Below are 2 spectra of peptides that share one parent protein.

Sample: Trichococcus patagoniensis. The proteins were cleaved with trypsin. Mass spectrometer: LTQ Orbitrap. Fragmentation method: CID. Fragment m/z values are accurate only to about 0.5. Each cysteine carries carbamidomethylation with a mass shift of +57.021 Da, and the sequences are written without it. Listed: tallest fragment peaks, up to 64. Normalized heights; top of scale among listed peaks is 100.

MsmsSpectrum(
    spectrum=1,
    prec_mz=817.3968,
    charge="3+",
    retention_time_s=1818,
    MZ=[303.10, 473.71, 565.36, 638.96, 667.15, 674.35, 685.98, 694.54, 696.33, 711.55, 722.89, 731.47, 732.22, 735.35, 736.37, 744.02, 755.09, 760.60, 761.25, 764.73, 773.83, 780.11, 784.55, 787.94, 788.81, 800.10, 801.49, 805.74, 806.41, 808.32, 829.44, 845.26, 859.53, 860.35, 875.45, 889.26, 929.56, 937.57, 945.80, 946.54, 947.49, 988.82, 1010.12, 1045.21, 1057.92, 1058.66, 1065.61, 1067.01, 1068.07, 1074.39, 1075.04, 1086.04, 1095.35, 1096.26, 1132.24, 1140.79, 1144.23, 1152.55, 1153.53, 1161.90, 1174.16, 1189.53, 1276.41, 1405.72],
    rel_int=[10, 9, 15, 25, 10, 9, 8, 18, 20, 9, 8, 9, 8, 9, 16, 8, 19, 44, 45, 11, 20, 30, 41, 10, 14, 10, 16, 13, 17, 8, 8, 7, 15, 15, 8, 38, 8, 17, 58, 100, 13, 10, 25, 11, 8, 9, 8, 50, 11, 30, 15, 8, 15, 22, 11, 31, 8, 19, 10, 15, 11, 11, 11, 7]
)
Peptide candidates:
#1 VAFNKNGGSLGESGSVSYMFDRK (very strong)
Fragment matches:
- 303.10: y2
- 565.36: y4
- 696.33: y5
- 859.53: y6
- 946.54: y7
- 1189.53: y10
- 638.96: y11^2
- 732.22: y13^2
- 788.81: y14^2
- 889.26: y17^2
- 945.80: y18^2
- 1010.12: y19^2
- 1067.01: y20^2
- 1140.79: y21^2
- 784.55: y22^3
- 674.35: b6
- 731.47: b7
- 875.45: b9
- 1074.39: b21^2
- 1152.55: b22^2
- 929.56: y7-17
- 722.89: y13-18^2
- 744.02: b16-18^2
- 1065.61: b21-18^2
- 694.54: b15-18^2 or y12-18^2
- 947.49: y7 13C

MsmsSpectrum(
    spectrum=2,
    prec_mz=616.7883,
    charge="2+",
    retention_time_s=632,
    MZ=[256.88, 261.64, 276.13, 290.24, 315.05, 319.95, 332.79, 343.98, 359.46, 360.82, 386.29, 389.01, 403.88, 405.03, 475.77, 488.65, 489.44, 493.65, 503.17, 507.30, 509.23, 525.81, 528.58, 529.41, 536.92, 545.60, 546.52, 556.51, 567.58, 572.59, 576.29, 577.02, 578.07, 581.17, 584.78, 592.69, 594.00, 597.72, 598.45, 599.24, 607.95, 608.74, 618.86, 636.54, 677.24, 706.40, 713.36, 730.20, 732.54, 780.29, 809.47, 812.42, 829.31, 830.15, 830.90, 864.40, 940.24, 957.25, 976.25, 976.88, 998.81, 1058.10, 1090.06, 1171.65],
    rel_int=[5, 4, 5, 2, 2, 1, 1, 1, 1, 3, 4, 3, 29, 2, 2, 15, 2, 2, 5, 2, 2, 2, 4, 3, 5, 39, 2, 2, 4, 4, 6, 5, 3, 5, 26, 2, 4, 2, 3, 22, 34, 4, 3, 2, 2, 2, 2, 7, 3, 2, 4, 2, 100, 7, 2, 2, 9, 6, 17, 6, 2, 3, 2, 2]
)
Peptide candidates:
#1 AANM[+15.9949]PNDNITR (very strong)
Fragment matches:
- 276.13: y2
- 389.01: y3
- 503.17: y4
- 829.31: y7
- 976.25: y8
- 488.65: y8^2
- 545.60: y9^2
- 581.17: y10^2
- 256.88: b3
- 403.88: b4
- 730.20: b7
- 957.25: b9
- 940.24: b9-17
- 607.95: prec-18^2
- 405.03: b4 13C
- 830.15: y7 13C

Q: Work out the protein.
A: Probable transcriptional regulatory protein C8U37_109109 (C8U37_109109, A0A2T5IKK8).

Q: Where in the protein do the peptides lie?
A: AANMPNDNITR (58-68), VAFNKNGGSLGESGSVSYMFDRK (115-137).

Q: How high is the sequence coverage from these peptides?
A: They cover 34 of 245 residues (14%).